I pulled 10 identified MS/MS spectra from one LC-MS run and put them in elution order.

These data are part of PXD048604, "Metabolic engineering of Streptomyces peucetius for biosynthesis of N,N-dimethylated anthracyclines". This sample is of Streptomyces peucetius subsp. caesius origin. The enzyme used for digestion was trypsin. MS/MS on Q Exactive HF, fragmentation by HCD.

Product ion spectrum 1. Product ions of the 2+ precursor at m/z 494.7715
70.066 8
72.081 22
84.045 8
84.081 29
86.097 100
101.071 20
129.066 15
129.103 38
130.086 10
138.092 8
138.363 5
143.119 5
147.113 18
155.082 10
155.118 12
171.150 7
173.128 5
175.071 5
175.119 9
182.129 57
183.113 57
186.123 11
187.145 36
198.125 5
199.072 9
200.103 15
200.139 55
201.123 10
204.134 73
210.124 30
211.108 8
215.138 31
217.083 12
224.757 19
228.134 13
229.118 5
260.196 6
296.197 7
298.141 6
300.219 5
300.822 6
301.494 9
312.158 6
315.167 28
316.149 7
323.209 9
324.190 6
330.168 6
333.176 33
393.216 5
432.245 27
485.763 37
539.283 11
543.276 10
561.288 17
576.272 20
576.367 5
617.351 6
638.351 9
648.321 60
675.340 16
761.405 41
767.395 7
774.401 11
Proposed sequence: QVLSEVEGK 99%
Fragment annotation: 86.097 Imm-L/I | 204.134 y2 | 648.321 y6 | 183.113 int. LS-H2O | 200.139 a2 | 761.405 y7 | 129.103 y1-H2O | 485.763 p-H2O 2+ | 333.176 y3 | 210.124 b2-H2O | 84.081 Imm-K-NH3 | 315.167 y3-H2O | 432.245 y4 | 72.081 Imm-V | 101.071 a1 | 147.113 y1 | 561.288 y5 | 228.134 b2 | 217.083 int. SE | 186.123 y2-H2O | 539.283 b5-H2O | 130.086 y1-NH3 | 201.123 int. LS | 543.276 y5-H2O | 638.351 b6-H2O | 323.209 b3-H2O | 199.072 int. SE-H2O | 84.045 Imm-E-H2O | 211.108 b2-NH3 | 767.395 b7-H2O | 316.149 y3-NH3 | 330.168 int. LSE | 312.158 int. LSE-H2O | 324.190 b3-NH3 | 229.118 int. EV | 173.128 int. LS-CO

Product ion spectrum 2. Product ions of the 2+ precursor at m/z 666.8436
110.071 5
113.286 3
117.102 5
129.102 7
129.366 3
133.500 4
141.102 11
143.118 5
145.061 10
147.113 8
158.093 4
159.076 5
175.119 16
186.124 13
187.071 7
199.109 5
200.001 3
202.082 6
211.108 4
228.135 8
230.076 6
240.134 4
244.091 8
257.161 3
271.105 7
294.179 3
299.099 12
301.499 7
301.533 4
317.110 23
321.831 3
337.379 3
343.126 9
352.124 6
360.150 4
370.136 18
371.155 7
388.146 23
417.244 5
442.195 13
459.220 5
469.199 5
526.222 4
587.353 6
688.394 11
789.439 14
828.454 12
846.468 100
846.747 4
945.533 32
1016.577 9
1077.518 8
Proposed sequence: SGGDAVGTTAVIER 99%
Fragment annotation: 846.468 y8 | 945.533 y9 | 388.146 b5 | 317.110 b4 | 370.136 b5-H2O | 175.119 y1 | 789.439 y7 | 299.099 b4-H2O | 828.454 y8-H2O | 688.394 y6 | 145.061 b2 | 1016.577 y10 | 244.091 int. GDA | 228.135 int. AVG | 187.071 int. DA | 202.082 b3 | 587.353 y5 | 230.076 int. GGD | 417.244 y3 | 159.076 int. GT | 469.199 b6-H2O | 158.093 y1-NH3 | 360.150 a5 | 526.222 b7-H2O

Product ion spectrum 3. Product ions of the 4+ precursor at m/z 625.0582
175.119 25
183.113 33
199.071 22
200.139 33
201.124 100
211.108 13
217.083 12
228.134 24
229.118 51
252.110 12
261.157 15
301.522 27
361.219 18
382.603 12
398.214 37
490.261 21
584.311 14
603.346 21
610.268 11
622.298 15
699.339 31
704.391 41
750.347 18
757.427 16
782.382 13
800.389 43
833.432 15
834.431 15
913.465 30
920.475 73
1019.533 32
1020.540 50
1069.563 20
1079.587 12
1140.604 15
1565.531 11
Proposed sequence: NLGHEAQSFTGSQAGVITDSVHNK 90%
Fragment annotation: 800.389 y7 | 398.214 y3 | 200.139 a2 | 699.339 y6 | 913.465 y8 | 228.134 b2 | 1069.563 y10 | 750.347 b7 | 1140.604 y11 | 622.298 b6 | 261.157 y2 | 584.311 y5 | 782.382 y7-H2O | 211.108 b2-NH3
Likely co-fragmented peptide: EVVSETIESVR/2 at m/z 624.33, with 175.119 y1 | 229.118 b2 | 361.219 y3 | 490.261 y4 | 603.346 y5 | 704.391 y6 | 833.432 y7 | 1019.533 y9

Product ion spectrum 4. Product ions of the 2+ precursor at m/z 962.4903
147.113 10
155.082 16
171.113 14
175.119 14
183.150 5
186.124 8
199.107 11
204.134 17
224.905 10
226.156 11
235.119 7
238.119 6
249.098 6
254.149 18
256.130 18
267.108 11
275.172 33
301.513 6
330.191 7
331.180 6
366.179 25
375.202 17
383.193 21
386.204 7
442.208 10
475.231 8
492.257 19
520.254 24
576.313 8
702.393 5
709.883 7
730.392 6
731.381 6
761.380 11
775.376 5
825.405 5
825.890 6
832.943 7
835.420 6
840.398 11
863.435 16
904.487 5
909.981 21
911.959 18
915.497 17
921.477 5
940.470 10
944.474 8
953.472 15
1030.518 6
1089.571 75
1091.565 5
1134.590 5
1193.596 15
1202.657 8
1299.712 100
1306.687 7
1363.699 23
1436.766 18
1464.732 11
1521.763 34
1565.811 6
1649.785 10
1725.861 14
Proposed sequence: TPGFGTGLYDREGGLQAGK 90%
Fragment annotation: 1521.763 b15 | 275.172 y3 | 1363.699 y13 | 256.130 b3 | 911.959 y18 2+ | 204.134 y2 | 915.497 y9 | 863.435 y17 2+ | 1193.596 y11 | 953.472 p-H2O 2+ | 171.113 a2 | 1725.861 y17 | 199.107 b2 | 761.380 b15 2+ | 1464.732 y14 | 1649.785 b16 | 442.208 b5-H2O | 147.113 y1 | 186.124 y2-H2O | 386.204 y4-NH3 | 1306.687 y12 | 238.119 b3-H2O | 731.381 b8 | 1030.518 y10 | 825.405 b16 2+

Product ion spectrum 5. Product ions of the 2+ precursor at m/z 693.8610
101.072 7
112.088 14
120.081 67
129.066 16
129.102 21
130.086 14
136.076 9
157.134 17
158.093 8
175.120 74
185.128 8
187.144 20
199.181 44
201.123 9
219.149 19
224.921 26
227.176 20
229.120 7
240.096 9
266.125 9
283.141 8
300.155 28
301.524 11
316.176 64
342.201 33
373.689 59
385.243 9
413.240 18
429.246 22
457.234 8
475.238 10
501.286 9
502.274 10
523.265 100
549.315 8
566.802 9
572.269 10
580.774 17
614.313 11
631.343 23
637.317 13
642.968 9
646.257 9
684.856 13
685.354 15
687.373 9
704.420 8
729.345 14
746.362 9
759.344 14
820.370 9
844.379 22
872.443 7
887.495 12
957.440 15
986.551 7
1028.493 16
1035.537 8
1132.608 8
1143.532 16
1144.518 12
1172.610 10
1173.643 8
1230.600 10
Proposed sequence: ILDAIDDWNRR 99%
Fragment annotation: 523.265 y8 2+ | 175.120 y1 | 373.689 y5 2+ | 199.181 a2 | 342.201 b3 | 300.155 int. LDA | 631.343 y4 | 844.379 y6-NH3 | 227.176 b2 | 413.240 b4 | 580.774 y9 2+ | 157.134 int. AI-CO | 1028.493 y8-NH3 | 1143.532 y9-NH3 | 685.354 p-NH3 2+ | 729.345 y5-NH3 | 112.088 Imm-R-NH3 | 684.856 p-H2O 2+ | 637.317 y10 2+ | 614.313 y4-NH3 | 572.269 y9-NH3 2+ | 746.362 y5 | 201.123 int. LD-CO | 385.243 a4 | 158.093 y1-NH3 | 457.234 int. WNR | 185.128 int. AI | 229.120 int. LD

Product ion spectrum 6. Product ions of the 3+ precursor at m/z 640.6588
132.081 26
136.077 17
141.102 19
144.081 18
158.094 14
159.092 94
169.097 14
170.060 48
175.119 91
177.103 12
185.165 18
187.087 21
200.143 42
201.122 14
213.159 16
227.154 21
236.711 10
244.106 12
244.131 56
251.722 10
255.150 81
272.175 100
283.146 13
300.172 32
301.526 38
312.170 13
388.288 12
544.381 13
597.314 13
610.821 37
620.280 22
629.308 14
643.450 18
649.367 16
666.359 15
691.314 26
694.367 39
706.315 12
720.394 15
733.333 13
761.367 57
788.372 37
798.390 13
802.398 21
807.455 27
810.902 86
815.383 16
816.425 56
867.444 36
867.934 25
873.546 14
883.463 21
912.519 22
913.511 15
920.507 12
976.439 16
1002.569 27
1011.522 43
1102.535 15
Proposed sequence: WLVGEDTFRPPYFHR 90%
Fragment annotation: 272.175 a2 | 159.092 Imm-W | 175.119 y1 | 810.902 y13 2+ | 761.367 y12 2+ | 816.425 y6 | 610.821 y9 2+ | 867.444 y14 2+ | 300.172 b2 | 136.077 Imm-Y | 158.094 y1-NH3
Likely co-fragmented peptide: LPHAAGFLIETEVGVLKK/3 at m/z 641.38, with 544.381 y5 | 643.450 y6 | 694.367 b7 | 807.455 b8 | 873.546 y8

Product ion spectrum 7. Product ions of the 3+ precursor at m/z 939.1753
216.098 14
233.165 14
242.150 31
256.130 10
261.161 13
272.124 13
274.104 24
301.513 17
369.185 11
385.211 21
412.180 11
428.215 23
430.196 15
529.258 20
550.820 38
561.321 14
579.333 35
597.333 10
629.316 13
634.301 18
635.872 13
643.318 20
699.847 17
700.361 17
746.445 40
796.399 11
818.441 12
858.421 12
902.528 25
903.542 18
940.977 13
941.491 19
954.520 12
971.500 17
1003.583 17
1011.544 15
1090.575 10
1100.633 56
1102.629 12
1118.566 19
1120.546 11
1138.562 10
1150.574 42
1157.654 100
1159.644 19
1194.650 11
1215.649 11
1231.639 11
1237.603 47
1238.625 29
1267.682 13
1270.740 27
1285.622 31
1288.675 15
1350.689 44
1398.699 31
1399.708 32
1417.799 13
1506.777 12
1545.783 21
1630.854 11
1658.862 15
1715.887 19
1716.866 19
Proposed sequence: AGIADPDRPTGSFLFLGPTGVGKTELAK 90%
Fragment annotation: 1157.654 y12 | 1100.633 y11 | 746.445 y7 | 550.820 y11 2+ | 579.333 y12 2+ | 1399.708 b14 isotope | 1398.699 b14 | 1285.622 b13 | 242.150 b3 | 1270.740 y13 | 902.528 y9 | 428.215 b5 | 1545.783 b15 | 643.318 b13 2+ | 1715.887 b17 | 634.301 b13-H2O 2+ | 699.847 b14 2+ | 1003.583 y10 | 1658.862 b16 | 561.321 y5 | 233.165 int. FL-CO | 635.872 y13 2+ | 261.161 int. FL | 1417.799 y14 | 796.399 b8 | 1120.546 b12-H2O | 1194.650 y23 2+ | 1630.854 a16 | 256.130 int. PTG | 1138.562 b12

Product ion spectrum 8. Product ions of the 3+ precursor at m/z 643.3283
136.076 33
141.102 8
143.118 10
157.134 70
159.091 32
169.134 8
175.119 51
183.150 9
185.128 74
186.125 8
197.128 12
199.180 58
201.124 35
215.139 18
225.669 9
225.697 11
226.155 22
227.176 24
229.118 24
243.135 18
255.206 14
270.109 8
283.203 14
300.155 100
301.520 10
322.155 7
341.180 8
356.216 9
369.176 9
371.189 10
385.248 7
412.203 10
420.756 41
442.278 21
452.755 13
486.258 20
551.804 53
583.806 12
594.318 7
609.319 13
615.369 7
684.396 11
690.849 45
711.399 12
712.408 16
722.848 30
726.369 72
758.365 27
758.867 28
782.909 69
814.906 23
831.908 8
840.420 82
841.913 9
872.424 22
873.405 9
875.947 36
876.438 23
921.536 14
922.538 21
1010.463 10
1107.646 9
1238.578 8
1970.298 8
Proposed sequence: LADLAYDFDRLEALM[Oxidation]R 99%
Fragment annotation: 300.155 b3 | 840.420 y14-CH4SO 2+ | 185.128 b2 | 726.369 y12-CH4SO 2+ | 157.134 a2 | 782.909 y13-CH4SO 2+ | 551.804 y9-CH4SO 2+ | 175.119 y1 | 690.849 y11-CH4SO 2+ | 420.756 y7-CH4SO 2+ | 136.076 Imm-Y | 722.848 y11 2+ | 758.867 y12 2+ isotope | 758.365 y12 2+ | 814.906 y13 2+ | 872.424 y14 2+ | 442.278 y4-CH4SO | 452.755 y7 2+ | 583.806 y9 2+ | 322.155 y2

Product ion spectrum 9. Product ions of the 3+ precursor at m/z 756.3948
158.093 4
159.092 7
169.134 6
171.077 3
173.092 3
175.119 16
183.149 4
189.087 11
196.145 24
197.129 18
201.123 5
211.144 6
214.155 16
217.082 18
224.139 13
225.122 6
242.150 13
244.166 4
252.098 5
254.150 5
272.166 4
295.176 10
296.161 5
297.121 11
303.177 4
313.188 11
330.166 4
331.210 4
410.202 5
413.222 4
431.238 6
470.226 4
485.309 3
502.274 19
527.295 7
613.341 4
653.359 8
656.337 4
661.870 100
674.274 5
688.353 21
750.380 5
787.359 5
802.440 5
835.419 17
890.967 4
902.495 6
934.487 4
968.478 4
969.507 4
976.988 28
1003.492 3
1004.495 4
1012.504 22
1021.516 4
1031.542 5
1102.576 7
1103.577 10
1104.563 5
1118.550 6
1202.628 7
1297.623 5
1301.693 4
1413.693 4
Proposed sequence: SELSALQTDPPQWLQELRR 90%
Fragment annotation: 661.870 y10 2+ | 217.082 b2 | 175.119 y1 | 189.087 a2 | 313.188 int. ALQ | 653.359 y10-NH3 2+ | 159.092 Imm-W | 527.295 int. QELR | 613.341 y9 2+ | 969.507 y16 2+ | 158.093 y1-NH3 | 470.226 b5-H2O | 330.166 b3

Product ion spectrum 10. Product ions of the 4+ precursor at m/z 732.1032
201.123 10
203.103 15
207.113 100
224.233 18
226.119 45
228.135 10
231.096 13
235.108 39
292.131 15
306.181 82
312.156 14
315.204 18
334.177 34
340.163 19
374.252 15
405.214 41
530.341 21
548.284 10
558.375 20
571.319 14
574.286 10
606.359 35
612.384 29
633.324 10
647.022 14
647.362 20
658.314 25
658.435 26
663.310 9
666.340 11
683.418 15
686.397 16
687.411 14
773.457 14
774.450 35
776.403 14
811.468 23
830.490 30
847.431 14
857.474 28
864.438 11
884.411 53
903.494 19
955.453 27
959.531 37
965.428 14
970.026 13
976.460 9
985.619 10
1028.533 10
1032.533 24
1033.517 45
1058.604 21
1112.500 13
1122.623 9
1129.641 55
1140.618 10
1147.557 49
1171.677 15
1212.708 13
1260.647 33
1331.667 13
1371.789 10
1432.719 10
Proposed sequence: AYLEAEGHADAAFFTALDEESEALAKR 90%
Fragment annotation: 207.113 a2 | 1147.557 y10 | 235.108 b2 | 774.450 y7 | 1260.647 y11 | 1032.533 y9 | 558.375 y5 | 903.494 y8 | 374.252 y3 | 687.411 y6 | 1331.667 y12 | 666.340 y12 2+ | 1432.719 y13 | 574.286 y10 2+